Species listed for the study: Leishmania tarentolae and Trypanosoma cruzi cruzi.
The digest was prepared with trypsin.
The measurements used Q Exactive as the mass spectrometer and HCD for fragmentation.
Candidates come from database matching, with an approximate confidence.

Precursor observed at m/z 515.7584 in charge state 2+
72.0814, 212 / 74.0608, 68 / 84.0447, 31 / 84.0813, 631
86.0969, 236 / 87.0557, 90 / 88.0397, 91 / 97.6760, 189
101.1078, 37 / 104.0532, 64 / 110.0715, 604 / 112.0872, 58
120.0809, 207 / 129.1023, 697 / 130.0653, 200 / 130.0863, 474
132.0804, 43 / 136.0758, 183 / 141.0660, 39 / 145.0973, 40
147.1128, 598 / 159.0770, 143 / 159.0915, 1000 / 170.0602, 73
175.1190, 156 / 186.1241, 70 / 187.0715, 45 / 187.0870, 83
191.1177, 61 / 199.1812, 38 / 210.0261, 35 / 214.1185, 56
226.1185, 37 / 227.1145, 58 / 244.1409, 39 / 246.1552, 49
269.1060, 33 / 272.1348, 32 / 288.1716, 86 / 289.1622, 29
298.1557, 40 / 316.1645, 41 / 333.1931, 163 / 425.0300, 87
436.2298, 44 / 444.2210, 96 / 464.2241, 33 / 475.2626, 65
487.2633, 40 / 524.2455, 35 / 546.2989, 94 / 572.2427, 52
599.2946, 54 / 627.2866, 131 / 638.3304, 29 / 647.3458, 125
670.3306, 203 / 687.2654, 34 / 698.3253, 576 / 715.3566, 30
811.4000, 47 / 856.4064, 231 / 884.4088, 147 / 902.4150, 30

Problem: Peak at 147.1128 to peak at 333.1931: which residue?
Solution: A gap of 186.0803 fits tryptophan (W), residue mass 186.0793.

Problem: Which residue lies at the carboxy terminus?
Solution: K, lysine.

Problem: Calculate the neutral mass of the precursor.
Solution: Multiplying (m/z − 1.00728) by 2 gives a neutral mass of 1029.502 Da.

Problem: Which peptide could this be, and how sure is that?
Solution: SRGYYAWK - 99%

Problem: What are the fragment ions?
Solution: 159.0915 is imm W | 129.1023 is y1-18 | 84.0813 is imm K-17 | 147.1128 is y1 | 698.3253 is b6 | 130.0863 is y1-17 | 856.4064 is a7 | 670.3306 is a6 | 136.0758 is imm Y | 333.1931 is y2 | 884.4088 is b7 | 627.2866 is b5 | 112.0872 is imm R-17 | 227.1145 is b2-17 | 599.2946 is a5 | 436.2298 is a4 | 316.1645 is y2-17 | 244.1409 is b2 | 101.1078 is imm K | 464.2241 is b4
Looks chimeric with: DANRDDKNVLMHTASVNR (4+), giving 175.1190 is y1 | 187.0715 is b2 | 289.1622 is y2 | 475.2626 is y4 | 546.2989 is y5 | 572.2427 is b5 | 647.3458 is y6 | 687.2654 is b6